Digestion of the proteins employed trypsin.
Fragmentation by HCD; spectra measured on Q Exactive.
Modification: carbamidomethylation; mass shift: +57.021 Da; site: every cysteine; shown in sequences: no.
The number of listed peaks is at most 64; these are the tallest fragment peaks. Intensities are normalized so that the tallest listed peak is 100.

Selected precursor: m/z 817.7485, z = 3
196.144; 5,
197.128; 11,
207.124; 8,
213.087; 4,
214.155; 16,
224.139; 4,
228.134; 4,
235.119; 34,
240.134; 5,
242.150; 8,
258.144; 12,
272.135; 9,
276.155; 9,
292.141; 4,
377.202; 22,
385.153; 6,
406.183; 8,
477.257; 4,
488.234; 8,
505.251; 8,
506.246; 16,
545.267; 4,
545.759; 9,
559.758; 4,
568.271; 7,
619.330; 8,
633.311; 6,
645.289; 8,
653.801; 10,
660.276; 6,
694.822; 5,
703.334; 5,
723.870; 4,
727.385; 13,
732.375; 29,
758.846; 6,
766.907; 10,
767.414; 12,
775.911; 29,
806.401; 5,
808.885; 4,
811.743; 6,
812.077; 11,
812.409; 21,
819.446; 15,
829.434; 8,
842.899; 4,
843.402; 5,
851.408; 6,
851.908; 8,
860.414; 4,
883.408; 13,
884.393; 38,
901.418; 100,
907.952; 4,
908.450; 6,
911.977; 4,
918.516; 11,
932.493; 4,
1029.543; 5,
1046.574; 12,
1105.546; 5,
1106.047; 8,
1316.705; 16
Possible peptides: {"QLCLDRDPHGNVQVSLIETEK": "98%"}
Mods: only the fixed ones
Calculated monoisotopic mass: 2450.2224 Da
Mass error: +0.5 ppm
Matched intensity: 84%
Cleavages seen: 13 of 20
Precursor neutral mass: 2450.224 Da
Stretches of unproven order: Q1-L2, C3-D7, G10-N11, E20-K21
Peaks accounted for: 276.155 -> y2; 377.202 -> y3; 506.246 -> y4; 619.330 -> y5; 819.446 -> y7; 918.516 -> y8; 1046.574 -> y9; 1316.705 -> y12; 727.385 -> y13 2+; 775.911 -> y14 2+; 1105.546 -> y19 2+; 242.150 -> b2; 901.418 -> b7; 568.271 -> b9 2+; 653.801 -> b11 2+; 703.334 -> b12 2+; 860.414 -> b15 2+; 258.144 -> y2-H2O; 488.234 -> y4-H2O; 1029.543 -> y9-NH3; 766.907 -> y14-H2O 2+; 224.139 -> b2-H2O; 385.153 -> b3-NH3; 883.408 -> b7-H2O; 884.393 -> b7-NH3; 559.758 -> b9-NH3 2+; 645.289 -> b11-NH3 2+; 694.822 -> b12-NH3 2+; 758.846 -> b13-NH3 2+; 851.408 -> b15-H2O 2+; 851.908 -> b15-NH3 2+; 907.952 -> b16-H2O 2+; 908.450 -> b16-NH3 2+; 214.155 -> a2; 811.743 -> parent-H2O 3+; 812.077 -> parent-NH3 3+; 207.124 -> int PH-CO; 213.087 -> int DP; 228.134 -> int VQ; 235.119 -> int PH; 272.135 -> int DR; 292.141 -> int PHG; 406.183 -> int PHGN; 505.251 -> int PHGNV; 633.311 -> int PHGNVQ; 767.414 -> y14-H2O 2+ isotope; 812.409 -> parent-NH3 3+ isotope; 1106.047 -> y19 2+ isotope